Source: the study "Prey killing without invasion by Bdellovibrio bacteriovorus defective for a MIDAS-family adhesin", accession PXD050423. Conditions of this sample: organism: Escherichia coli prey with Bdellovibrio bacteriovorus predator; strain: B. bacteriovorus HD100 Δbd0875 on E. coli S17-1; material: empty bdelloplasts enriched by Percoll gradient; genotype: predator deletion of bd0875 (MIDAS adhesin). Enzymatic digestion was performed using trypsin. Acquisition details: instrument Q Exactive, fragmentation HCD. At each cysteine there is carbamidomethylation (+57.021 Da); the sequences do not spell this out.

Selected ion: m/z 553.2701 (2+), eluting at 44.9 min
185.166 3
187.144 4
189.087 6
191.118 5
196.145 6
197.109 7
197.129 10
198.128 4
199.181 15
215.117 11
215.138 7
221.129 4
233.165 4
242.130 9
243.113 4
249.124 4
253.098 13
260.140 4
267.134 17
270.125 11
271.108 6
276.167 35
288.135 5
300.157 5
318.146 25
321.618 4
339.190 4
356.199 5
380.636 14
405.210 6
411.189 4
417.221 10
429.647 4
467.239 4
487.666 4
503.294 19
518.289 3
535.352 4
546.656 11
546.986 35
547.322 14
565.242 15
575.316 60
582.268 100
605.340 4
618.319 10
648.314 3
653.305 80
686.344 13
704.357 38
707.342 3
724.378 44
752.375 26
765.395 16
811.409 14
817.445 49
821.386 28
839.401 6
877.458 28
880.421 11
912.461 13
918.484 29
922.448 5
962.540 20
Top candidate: RFYDAVSTF
Confidence: firm
Elemental formula: C52H72N12O15; Mass error: +1.5 ppm; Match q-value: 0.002; Order not fixed by the main ion series: R1-Y3, T8-F9
Marked peaks: 249.124 [y2-18] | 267.134 [y2] | 467.239 [b3] | 565.242 [b4-17] | 582.268 [b4] | 653.305 [b5] | 724.378 [a6] | 752.375 [b6] | 811.409 [a7] | 821.386 [b7-18] | 839.401 [b7] | 922.448 [b8-18]